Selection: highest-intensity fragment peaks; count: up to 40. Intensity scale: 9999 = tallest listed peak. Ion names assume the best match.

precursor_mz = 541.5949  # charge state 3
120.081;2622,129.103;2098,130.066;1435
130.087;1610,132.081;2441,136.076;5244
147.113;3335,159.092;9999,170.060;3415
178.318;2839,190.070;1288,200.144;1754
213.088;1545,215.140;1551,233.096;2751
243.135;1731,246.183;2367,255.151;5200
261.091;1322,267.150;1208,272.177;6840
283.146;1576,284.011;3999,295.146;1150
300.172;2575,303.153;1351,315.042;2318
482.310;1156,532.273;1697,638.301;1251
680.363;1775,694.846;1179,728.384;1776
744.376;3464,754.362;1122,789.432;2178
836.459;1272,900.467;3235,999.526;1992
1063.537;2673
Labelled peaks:
m/z 129.103: y1-H2O
m/z 130.087: y1-NH3
m/z 136.076: Y immonium
m/z 147.113: y1
m/z 159.092: W immonium
m/z 215.140: internal-LE-CO
m/z 233.096: internal-EM-CO
m/z 243.135: internal-LE
m/z 246.183: y2
m/z 261.091: internal-EM
m/z 272.177: a2
m/z 300.172: b2
m/z 482.310: y4
m/z 532.273: y9^2
m/z 744.376: y6
m/z 900.467: y8
m/z 999.526: y9-CH4SO
m/z 1063.537: y9
Candidates, best first:
* WLEMYGVDM(+15.99)HVVK 99%
Mods: oxidation on M9
Chemical formula: C74H111N17O20S2
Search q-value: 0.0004
Measured neutral mass: 1621.763 Da

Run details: Organism(s): Homo sapiens. Sample details: strain: HepG2; material: cell lysate; extract: biotinylated RNA probe streptavidin pull-down; fraction: gel band 05. Digestion: trypsin. MS instrument: Orbitrap Fusion Lumos.